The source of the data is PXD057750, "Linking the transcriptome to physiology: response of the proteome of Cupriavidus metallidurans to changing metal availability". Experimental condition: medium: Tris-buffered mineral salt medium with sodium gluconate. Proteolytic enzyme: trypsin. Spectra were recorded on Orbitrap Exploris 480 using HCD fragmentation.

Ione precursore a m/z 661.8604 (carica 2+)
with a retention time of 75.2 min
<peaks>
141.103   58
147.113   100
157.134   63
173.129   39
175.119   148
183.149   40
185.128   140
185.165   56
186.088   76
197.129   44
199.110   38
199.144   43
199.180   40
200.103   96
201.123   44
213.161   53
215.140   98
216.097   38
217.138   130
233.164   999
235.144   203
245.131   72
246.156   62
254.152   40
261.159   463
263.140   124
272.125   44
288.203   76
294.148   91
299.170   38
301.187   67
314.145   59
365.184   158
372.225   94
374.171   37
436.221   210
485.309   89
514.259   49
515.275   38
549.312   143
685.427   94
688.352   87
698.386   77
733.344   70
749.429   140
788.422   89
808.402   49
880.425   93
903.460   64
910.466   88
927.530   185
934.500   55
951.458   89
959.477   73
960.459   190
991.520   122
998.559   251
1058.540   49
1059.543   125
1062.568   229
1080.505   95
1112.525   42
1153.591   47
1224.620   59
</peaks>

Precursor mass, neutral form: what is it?
Taking the proton mass 1.00728 off the m/z and then multiplying by 2 gives 1321.706 Da.

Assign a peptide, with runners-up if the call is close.
1. FLAGGQSLLAAM(+15.99)K | very strong, 99%

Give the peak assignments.
y1	147.113
internal AGG	186.088
a2	233.164
b2	261.159
y2	294.148
internal LAGG	299.170
y3-CH4SO	301.187
internal AGGQ	314.145
y3	365.184
y4-CH4SO	372.225
y4	436.221
y5-CH4SO	485.309
y5	549.312
y7-CH4SO	685.427
y7	749.429
y10-CH4SO	927.530
y9	934.500
y10	991.520
y11-CH4SO	998.559
y11	1062.568

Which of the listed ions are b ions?
b2.

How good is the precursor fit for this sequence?
Theory gives m/z 661.8605; the error is then -0.1 ppm.

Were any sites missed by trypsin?
No missed cleavages.

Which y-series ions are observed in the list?
y1, y2, y3, y4, y5, y7, y9, y10 and y11.